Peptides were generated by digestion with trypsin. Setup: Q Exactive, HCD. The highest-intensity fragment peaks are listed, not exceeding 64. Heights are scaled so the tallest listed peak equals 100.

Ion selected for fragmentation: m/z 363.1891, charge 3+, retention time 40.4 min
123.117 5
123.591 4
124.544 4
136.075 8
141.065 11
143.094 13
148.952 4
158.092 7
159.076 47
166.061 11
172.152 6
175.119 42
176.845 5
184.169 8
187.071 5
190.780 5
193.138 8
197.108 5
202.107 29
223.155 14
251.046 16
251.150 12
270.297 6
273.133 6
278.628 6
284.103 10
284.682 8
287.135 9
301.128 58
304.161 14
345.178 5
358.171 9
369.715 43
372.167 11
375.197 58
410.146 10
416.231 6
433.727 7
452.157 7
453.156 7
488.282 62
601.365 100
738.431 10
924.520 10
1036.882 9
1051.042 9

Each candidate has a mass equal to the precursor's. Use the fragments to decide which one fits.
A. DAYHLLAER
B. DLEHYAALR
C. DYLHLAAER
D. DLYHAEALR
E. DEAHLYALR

DAYHLLAER, choice A.

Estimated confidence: 99%
Identified fragments:
y1: 175.119
y2: 304.161
y3: 375.197
y4: 488.282
y5: 601.365
y6^2: 369.715
b2: 187.071
y1-NH3: 158.092
y2-NH3: 287.135
y3-NH3: 358.171
a2: 159.076
int(HL-CO): 223.155
int(HL): 251.150
int(YH-CO): 273.133
int(YH): 301.128
int(AYH): 372.167
immonium Y: 136.075